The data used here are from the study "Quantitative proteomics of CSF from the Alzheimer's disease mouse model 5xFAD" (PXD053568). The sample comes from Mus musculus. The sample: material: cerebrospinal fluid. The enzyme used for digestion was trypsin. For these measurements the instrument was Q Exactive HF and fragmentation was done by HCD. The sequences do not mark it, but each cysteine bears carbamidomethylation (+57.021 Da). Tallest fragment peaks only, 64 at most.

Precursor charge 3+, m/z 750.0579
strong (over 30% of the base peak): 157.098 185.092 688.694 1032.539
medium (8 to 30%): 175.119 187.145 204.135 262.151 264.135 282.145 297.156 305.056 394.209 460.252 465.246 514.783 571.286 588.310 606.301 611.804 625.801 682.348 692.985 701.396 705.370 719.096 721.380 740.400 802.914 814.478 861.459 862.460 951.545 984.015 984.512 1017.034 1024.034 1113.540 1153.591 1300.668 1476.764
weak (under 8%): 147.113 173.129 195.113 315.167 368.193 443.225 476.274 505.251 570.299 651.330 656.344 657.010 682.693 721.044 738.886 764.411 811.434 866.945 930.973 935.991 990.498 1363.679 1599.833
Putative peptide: SPPPAQAWLFSDHLIQQQGK, very strong, 99%
Formula: C103H154N28O29
Mass error: +3.7 ppm
Intensity explained: 65%
Bond coverage: 13 of 19
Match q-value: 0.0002
Protein's organism: Mus musculus
Measured neutral mass: 2247.152 Da
Stretches of unproven order: P4-A7, W8-L9, S11-D12
Fragment annotation: {"y1": 147.113, "y2": 204.135, "y4": 460.252, "y5": 588.310, "y6": 701.396, "y7": 814.478, "y8": 951.545, "y8++": 476.274, "y10": 1153.591, "y11": 1300.668, "y13": 1599.833, "y17++": 984.015, "y17+++": 656.344, "y18++": 1032.539, "y18+++": 688.694, "y19+++": 721.044, "b2": 185.092, "b3": 282.145, "y3-NH3": 315.167, "y4-NH3": 443.225, "y5-NH3": 571.286, "y18-NH3++": 1024.034, "b3-H2O": 264.135, "a2": 157.098, "int(PP)": 195.113, "int(PAQ)": 297.156, "int(PAQA)": 368.193, "int(PPAQ)": 394.209, "int(PPAQA)": 465.246, "int(PPAQAW)": 651.330, "y19+++ isotope": 721.380, "y17++ isotope": 984.512}